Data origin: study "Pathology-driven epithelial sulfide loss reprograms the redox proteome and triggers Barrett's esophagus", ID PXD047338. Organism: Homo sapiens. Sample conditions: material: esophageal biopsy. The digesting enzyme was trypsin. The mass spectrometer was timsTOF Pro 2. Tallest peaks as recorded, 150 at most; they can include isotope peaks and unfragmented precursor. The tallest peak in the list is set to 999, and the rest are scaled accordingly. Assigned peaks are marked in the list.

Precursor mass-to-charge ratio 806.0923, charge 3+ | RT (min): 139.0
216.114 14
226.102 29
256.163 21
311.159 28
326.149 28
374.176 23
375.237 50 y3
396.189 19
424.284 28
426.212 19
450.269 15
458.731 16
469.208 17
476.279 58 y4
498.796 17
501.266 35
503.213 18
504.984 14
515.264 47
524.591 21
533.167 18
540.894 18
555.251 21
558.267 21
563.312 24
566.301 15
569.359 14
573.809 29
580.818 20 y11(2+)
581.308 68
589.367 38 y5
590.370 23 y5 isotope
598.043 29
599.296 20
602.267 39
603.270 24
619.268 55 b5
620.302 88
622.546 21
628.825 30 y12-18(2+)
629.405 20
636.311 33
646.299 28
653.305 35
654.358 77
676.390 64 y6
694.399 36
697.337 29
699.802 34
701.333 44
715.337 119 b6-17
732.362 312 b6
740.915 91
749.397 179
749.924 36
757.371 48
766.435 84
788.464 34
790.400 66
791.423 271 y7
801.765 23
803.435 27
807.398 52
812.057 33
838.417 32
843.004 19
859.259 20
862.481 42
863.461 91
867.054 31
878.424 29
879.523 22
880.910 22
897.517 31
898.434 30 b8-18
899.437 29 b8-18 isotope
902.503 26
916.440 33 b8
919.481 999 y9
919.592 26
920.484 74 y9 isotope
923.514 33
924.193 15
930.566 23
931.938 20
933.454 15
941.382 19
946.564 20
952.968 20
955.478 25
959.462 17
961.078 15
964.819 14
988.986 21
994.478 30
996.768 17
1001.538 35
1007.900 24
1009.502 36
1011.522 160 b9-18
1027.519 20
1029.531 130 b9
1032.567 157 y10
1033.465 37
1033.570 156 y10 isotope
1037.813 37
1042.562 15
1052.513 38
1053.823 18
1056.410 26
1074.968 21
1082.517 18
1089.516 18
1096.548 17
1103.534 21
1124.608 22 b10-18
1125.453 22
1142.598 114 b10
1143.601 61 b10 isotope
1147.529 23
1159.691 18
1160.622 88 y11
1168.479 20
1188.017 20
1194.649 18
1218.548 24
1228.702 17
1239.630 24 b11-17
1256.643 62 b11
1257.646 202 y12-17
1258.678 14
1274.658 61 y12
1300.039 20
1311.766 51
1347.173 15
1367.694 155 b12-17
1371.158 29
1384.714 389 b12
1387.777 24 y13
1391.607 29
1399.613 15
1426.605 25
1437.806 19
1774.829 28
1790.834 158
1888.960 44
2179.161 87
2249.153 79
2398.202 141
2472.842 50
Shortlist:
1) QLTEM[Oxidation]LPSILNQLGADSLTSLR, very strong
Molecular formula: C103H178N28O36S | Calculated mass: 2415.2679 Da | Error: -5.3 ppm | Intensity explained: 51% | Backbone bonds with an ion: 13 of 21 | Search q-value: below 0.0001 | Taxon: Homo sapiens | Order taken from the database: Q1-M5, P7-S8, G14-A15, S20-R22